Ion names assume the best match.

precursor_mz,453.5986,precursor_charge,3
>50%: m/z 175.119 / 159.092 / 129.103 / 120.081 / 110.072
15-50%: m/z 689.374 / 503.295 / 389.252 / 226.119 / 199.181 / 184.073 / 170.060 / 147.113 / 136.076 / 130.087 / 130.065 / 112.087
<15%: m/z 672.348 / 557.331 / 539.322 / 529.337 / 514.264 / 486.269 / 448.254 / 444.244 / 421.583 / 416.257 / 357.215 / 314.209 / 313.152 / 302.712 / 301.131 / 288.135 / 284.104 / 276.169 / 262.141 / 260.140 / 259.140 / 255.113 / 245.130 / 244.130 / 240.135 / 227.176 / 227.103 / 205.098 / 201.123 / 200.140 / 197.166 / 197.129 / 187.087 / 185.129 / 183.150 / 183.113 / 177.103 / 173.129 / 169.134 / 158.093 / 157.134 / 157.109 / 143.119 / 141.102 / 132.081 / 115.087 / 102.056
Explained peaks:
mz,ion
175.119,y1
276.169,y2
389.252,y3
503.295,y4
689.374,y5
244.130,b2
444.244,b4
557.331,b5
157.109,y1-H2O
158.093,y1-NH3
259.140,y2-NH3
486.269,y4-NH3
672.348,y5-NH3
226.119,b2-H2O
227.103,b2-NH3
313.152,b3-H2O
539.322,b5-H2O
529.337,a5
314.209,internal-SLI
112.087,R-NH3 immonium
159.092,W immonium
Sequence: DKSLIIWNLTR
Conf.: almost certain
Modified residues: none
Precursor error: +1.6 ppm
Bonds covered: 8 of 10
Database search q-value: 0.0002
Source protein: Small ribosomal subunit protein RACK1 (cpc-2, Q01369)
Precursor neutral mass: 1357.774 Da
Order not shown by the fragments: D1-K2, S3-L4

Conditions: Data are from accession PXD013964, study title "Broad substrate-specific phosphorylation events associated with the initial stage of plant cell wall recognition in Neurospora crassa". The biological source of the sample is Neurospora crassa. Sample details: strain: FGSC 2489; genotype: wild type; medium: Vogel's salts, pre-grown on 2% sucrose; treatment: glucomannodextrins; dose: 2 mM; time: 2 minute; extract: IMAC phosphopeptide enrichment. The peptides result from digestion with trypsin. Data acquired on Q Exactive.